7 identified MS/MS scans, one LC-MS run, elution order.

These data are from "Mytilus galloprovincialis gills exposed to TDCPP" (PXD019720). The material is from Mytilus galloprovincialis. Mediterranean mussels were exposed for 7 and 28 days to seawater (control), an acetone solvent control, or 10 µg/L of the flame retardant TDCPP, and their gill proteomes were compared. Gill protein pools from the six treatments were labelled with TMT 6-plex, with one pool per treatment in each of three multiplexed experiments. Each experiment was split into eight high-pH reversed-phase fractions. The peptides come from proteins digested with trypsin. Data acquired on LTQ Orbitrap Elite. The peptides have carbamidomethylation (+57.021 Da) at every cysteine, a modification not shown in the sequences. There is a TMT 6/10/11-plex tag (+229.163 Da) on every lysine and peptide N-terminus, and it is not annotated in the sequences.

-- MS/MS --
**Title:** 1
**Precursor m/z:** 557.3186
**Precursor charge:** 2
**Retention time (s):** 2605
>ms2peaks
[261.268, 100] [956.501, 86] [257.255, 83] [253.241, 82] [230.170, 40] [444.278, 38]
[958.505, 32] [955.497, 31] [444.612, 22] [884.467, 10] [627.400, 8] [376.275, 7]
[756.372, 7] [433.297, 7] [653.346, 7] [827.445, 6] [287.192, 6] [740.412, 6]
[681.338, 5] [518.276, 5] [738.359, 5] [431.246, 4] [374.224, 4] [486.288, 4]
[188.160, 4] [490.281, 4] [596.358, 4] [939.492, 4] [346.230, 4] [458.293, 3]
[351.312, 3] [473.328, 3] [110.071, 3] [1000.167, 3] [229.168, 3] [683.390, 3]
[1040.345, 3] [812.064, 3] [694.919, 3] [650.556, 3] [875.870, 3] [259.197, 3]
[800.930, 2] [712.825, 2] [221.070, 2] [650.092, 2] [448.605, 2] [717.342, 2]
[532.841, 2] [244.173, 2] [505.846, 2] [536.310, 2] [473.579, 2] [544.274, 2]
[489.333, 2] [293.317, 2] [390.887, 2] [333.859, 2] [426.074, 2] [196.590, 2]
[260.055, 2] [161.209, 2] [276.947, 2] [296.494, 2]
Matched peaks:
y(1) +K	376.275
y(2) +G	433.297
y(3) +Y	596.358
y(4) +S	683.390
y(5) +G	740.412
y(6) +S	827.445
b(1) +G	287.192
b(2) +S	374.224
b(3) +G	431.246
b(4) +S	518.276
b(5) +Y	681.338
b(6) +G	738.359
a(1)	259.197
a(2)	346.230
a(4)	490.281
a(5)	653.346
intact tag	230.170
Suggested sequence: GSGSYGK, 0.90

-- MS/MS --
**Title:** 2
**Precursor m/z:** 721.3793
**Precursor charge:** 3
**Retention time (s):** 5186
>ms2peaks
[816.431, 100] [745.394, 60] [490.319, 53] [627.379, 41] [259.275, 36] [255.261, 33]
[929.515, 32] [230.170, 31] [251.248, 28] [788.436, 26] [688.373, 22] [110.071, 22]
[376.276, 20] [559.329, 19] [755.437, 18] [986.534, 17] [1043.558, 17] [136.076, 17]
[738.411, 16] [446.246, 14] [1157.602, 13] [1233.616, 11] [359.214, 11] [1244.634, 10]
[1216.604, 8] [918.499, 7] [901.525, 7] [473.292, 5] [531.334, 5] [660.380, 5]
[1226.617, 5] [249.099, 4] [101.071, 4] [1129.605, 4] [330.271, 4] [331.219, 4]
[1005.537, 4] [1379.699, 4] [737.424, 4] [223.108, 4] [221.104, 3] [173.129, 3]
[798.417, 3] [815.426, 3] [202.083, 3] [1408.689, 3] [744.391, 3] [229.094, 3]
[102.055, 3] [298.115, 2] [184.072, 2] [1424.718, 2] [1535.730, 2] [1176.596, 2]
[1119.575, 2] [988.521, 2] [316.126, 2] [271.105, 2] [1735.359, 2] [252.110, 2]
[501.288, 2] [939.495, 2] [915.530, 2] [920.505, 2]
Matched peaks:
y(1) +K	376.276
y(2) +N	490.319
y(3) +H	627.379
y(4) +Q	755.437
y(5) +Y	918.499
y(6) +S	1005.537
y(7) +N	1119.575
y(8) +G	1176.596
y(9) +G	1233.616
b(1) +E	359.214
b(2) +S	446.246
b(3) +I	559.329
b(4) +E	688.373
b(5) +G	745.394
b(6) +A	816.431
b(7) +I	929.515
b(8) +G	986.534
b(9) +G	1043.558
b(10) +N	1157.602
b(11) +S	1244.634
y(2)-NH3	473.292
y(4)-H2O	737.424
y(4)-NH3	738.411
b(6)-H2O	798.417
b(11)-H2O	1226.617
a(1)	331.219
a(3)	531.334
a(4)	660.380
a(6)	788.436
a(7)	901.525
a(10)	1129.605
internal NS-H2O	184.072
internal NS	202.083
internal GGN	229.094
internal HN	252.110
internal GGNS	316.126
immonium Q	101.071
immonium E	102.055
immonium H	110.071
immonium Y	136.076
intact tag	230.170
Suggested sequence: ESIEGAIGGNSYQHNK, 0.99

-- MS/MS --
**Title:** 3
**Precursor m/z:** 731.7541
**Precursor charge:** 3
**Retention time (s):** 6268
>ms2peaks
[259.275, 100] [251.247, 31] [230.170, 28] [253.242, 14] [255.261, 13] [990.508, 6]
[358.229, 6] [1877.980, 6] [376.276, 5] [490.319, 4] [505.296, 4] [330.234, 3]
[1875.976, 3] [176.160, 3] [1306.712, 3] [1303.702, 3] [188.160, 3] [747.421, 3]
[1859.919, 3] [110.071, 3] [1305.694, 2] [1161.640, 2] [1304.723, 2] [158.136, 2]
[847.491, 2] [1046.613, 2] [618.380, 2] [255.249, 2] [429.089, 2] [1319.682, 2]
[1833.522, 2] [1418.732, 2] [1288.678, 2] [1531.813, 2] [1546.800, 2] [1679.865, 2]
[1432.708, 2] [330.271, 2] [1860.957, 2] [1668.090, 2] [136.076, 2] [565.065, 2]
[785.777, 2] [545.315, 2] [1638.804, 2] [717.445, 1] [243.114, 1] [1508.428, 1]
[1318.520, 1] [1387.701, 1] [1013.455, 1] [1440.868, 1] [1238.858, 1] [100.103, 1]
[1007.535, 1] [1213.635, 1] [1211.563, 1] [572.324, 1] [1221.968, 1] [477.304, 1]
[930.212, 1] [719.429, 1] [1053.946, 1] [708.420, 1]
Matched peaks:
y(1) +K	376.276
y(2) +N	490.319
y(4) +NI	717.445
b(1) +Q	358.229
b(2) +F	505.296
b(3) +L	618.380
b(4) +E	747.421
b(6) +QD	990.508
a(1)	330.234
a(2)	477.304
a(4)	719.429
intact tag	230.170
Suggested sequence: QFLEQDKENINK, 0.90

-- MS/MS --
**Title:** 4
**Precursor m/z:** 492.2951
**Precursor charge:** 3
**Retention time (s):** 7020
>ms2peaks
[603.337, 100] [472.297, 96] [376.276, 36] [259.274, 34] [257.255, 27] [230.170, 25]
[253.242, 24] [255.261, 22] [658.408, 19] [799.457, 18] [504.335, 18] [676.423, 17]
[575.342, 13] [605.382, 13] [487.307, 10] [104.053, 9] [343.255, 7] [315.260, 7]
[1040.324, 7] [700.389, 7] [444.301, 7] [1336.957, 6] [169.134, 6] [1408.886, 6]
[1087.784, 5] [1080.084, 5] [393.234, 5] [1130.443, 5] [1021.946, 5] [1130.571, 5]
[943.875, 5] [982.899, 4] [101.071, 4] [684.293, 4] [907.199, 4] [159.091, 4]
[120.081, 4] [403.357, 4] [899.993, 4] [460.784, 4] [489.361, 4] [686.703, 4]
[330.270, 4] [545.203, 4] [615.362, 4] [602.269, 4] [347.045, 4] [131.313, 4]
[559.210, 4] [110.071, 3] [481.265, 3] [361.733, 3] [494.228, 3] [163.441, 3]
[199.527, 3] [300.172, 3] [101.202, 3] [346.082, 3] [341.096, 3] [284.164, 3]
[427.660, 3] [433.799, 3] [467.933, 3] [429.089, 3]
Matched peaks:
y(1) +K	376.276
y(2) +Q	504.335
y(3) +T	605.382
y(4) +A	676.423
b(1) +L	343.255
b(2) +E	472.297
b(3) +M	603.337
b(4) +P	700.389
b(5) +V	799.457
y(2)-NH3	487.307
y(4)-H2O	658.408
a(1)	315.260
a(2)	444.301
a(3)	575.342
immonium Q	101.071
immonium M	104.053
intact tag	230.170
Suggested sequence: LEMPVATQK, 0.99

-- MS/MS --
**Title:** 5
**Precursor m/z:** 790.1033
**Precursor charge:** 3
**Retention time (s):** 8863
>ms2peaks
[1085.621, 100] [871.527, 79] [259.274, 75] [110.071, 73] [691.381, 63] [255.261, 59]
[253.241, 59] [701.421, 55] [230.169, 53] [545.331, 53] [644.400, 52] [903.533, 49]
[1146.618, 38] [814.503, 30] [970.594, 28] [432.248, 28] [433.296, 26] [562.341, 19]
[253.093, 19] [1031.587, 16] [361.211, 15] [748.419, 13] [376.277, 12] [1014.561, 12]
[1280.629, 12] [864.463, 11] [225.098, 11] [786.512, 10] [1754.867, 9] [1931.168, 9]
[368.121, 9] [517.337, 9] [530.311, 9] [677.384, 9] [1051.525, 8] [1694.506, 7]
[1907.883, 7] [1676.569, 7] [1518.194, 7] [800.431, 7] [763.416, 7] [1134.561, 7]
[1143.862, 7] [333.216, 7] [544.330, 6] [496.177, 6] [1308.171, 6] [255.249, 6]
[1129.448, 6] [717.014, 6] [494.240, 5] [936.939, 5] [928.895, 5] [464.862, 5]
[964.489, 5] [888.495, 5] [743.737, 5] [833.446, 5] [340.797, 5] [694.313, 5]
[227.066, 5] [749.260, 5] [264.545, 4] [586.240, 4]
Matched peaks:
y(1) +K	376.277
y(2) +G	433.296
y(3) +E	562.341
y(4) +E	691.381
y(6) +LV	903.533
y(7) +Q	1031.587
y(8) +D	1146.618
b(1) +M	361.211
b(2) +A	432.248
b(3) +L	545.331
b(4) +V	644.400
b(5) +G	701.421
b(6) +L	814.503
b(7) +G	871.527
b(8) +V	970.594
b(9) +D	1085.621
y(3)-H2O	544.330
y(7)-NH3	1014.561
a(1)	333.216
a(3)	517.337
a(6)	786.512
internal DH-CO	225.098
internal DH	253.093
internal DHD	368.121
internal DHDQ	496.177
immonium H	110.071
intact tag	230.169
Suggested sequence: MALVGLGVDHDQLVEEGK, 0.99

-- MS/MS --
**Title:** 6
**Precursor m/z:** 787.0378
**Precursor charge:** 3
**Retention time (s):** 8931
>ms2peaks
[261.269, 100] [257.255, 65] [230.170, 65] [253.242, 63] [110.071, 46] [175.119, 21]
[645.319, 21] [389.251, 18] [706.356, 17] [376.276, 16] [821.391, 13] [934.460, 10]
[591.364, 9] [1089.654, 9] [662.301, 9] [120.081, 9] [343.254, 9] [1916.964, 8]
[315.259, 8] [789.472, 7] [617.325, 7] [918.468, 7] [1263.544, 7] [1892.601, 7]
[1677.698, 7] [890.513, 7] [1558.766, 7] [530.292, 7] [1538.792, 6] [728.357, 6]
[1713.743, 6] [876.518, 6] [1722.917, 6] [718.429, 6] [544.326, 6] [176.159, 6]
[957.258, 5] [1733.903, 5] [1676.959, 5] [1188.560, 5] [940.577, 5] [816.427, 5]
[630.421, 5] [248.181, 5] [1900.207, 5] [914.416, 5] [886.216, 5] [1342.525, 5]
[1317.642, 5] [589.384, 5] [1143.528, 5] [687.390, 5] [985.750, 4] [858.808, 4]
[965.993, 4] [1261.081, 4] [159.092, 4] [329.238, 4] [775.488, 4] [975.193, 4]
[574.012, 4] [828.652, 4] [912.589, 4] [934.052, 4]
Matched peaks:
y(1) +R	175.119
y(3) +TL	389.251
y(6) +AMD	706.356
y(8) +LD	934.460
b(2) +WN	530.292
b(3) +D	645.319
y(10)-NH3	1188.560
b(4)-CH4SO	728.357
a(3)	617.325
immonium F	120.081
immonium W	159.092
intact tag	230.170
Suggested sequence: WNDM(ox)FSQDRLDAMDTLR, 0.90

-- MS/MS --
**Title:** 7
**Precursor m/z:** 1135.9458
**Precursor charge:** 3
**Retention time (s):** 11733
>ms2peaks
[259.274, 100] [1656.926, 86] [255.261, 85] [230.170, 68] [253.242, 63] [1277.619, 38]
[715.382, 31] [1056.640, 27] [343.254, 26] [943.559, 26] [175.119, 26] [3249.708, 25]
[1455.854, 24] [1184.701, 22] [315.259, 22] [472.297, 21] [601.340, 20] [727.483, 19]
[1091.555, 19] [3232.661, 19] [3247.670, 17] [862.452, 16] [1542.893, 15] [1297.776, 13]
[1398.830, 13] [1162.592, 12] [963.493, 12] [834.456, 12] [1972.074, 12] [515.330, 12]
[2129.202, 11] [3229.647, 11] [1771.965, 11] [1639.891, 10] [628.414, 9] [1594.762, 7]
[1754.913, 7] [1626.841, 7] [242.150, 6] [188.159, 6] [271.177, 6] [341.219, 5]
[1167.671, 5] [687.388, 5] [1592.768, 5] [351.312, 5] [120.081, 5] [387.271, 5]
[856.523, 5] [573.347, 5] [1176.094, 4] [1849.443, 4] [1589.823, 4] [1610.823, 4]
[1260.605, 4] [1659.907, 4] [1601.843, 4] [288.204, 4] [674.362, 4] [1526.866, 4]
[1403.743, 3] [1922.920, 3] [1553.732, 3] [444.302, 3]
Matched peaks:
y(1) +R	175.119
y(2) +L	288.204
y(3) +V	387.271
y(4) +Q	515.330
y(5) +I	628.414
y(6) +V	727.483
y(7) +E	856.523
y(8) +S	943.559
y(9) +L	1056.640
y(10) +Q	1184.701
y(11) +L	1297.776
y(12) +T	1398.830
y(13) +G	1455.854
y(14) +S	1542.893
y(15) +N	1656.926
y(16) +D	1771.965
y(17) +K	2129.202
b(1) +I	343.254
b(2) +E	472.297
b(3) +E	601.340
b(4) +N	715.382
b(5) +F	862.452
b(6) +T	963.493
b(7) +Q	1091.555
b(8) +A	1162.592
b(9) +D	1277.619
y(2)-NH3	271.177
y(10)-NH3	1167.671
y(15)-NH3	1639.891
y(16)-NH3	1754.913
b(9)-NH3	1260.605
a(1)	315.259
a(2)	444.302
a(3)	573.347
a(4)	687.388
a(5)	834.456
internal LQ	242.150
internal VIQ	341.219
internal KDNS	674.362
immonium F	120.081
intact tag	230.170
Suggested sequence: IEENFTQADKDNSGTLQLSEVIQVLR, 0.99